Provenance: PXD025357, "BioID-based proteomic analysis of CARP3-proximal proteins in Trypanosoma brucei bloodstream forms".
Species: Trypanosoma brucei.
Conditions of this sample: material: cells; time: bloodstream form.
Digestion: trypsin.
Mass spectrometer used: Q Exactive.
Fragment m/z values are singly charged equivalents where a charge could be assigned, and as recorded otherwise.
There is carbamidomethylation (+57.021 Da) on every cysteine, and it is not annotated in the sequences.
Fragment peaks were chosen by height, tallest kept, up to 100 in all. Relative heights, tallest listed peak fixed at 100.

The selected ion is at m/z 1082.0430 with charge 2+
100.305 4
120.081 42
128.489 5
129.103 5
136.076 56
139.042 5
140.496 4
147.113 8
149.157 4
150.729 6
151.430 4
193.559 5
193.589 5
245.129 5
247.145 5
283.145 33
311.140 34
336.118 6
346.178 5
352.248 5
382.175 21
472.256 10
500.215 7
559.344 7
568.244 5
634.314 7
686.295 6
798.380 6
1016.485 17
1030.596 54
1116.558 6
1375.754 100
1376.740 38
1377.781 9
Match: FYAADGYPFTPFNIAEVLK
Assignment confidence: 0.90
Not ruled out: none
Chemical formula: C106H147N21O28
Mass error: -0.5 ppm
Backbone bonds with an ion: 7 of 18
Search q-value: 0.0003
Protein: V-type proton ATPase subunit a (Tb05.30H13.310, Q57VD3)
Position in protein: 762-780
Protein's organism: Trypanosoma brucei
Order taken from the database: F1-Y2, A4-D5, G6-Y7, P8-T10, P11-I14, A15-L18
Fragment ions:
1375.754,y12
136.076,immonium Y
1030.596,y9
120.081,immonium F
311.140,b2
283.145,a2
382.175,b3
472.256,internal PFNI
147.113,y1
559.344,y5
336.118,internal DGY
568.244,b5
346.178,internal PFT
129.103,y1-18
245.129,internal PF